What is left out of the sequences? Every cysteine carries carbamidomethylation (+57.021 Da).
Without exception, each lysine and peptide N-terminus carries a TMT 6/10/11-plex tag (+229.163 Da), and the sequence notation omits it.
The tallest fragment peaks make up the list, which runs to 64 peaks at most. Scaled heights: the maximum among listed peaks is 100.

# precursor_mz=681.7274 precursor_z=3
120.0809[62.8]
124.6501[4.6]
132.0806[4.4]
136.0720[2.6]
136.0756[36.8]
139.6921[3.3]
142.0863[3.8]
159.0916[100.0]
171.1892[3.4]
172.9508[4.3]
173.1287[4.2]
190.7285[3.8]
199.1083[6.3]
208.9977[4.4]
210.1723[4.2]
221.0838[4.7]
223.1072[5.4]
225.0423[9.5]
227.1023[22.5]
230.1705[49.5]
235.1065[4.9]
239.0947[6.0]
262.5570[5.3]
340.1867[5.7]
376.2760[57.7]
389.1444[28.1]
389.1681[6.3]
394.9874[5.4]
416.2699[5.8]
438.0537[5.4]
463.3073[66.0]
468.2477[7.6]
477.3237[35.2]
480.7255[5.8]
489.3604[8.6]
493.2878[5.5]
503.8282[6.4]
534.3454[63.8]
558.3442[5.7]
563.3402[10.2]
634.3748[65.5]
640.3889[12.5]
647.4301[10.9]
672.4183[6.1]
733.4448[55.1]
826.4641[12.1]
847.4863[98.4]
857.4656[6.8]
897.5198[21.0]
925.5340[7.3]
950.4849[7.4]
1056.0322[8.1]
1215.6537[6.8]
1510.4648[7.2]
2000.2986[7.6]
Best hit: SVFAVNWISYLASK
Certainty: almost certain
Modified residues: only the fixed ones
Chemical formula: C92[13C]8H153N19[15N]2O24
Precursor mass error: -0.1 ppm
Backbone bonds with an ion: 10 of 13
Species: Homo sapiens
Measured neutral mass: 2042.160 Da
Assignments:
120.0809[62.8] "imm F"
124.6501[4.6] "?"
132.0806[4.4] "?"
136.0720[2.6] "?"
136.0756[36.8] "imm Y"
139.6921[3.3] "?"
142.0863[3.8] "?"
159.0916[100.0] "imm W"
171.1892[3.4] "?"
172.9508[4.3] "?"
173.1287[4.2] "?"
190.7285[3.8] "?"
199.1083[6.3] "?"
208.9977[4.4] "?"
210.1723[4.2] "?"
221.0838[4.7] "?"
223.1072[5.4] "?"
225.0423[9.5] "?"
227.1023[22.5] "?"
230.1705[49.5] "cleaved tag"
235.1065[4.9] "?"
239.0947[6.0] "?"
262.5570[5.3] "?"
340.1867[5.7] "?"
376.2760[57.7] "y1"
389.1444[28.1] "?"
389.1681[6.3] "?"
394.9874[5.4] "?"
416.2699[5.8] "b2"
438.0537[5.4] "?"
463.3073[66.0] "y2"
468.2477[7.6] "?"
477.3237[35.2] "?"
480.7255[5.8] "?"
489.3604[8.6] "?"
493.2878[5.5] "?"
503.8282[6.4] "?"
534.3454[63.8] "y3"
558.3442[5.7] "?"
563.3402[10.2] "b3"
634.3748[65.5] "b4"
640.3889[12.5] "?"
647.4301[10.9] "y4"
672.4183[6.1] "?"
733.4448[55.1] "b5"
826.4641[12.1] "?"
847.4863[98.4] "b6"
857.4656[6.8] "?"
897.5198[21.0] "y6"
925.5340[7.3] "?"
950.4849[7.4] "?"
1056.0322[8.1] "?"
1215.6537[6.8] "?"
1510.4648[7.2] "?"
2000.2986[7.6] "?"

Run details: The origin of the sample is Homo sapiens. Digestion of the proteins employed trypsin. Mass spectrometer Q Exactive, fragmentation HCD.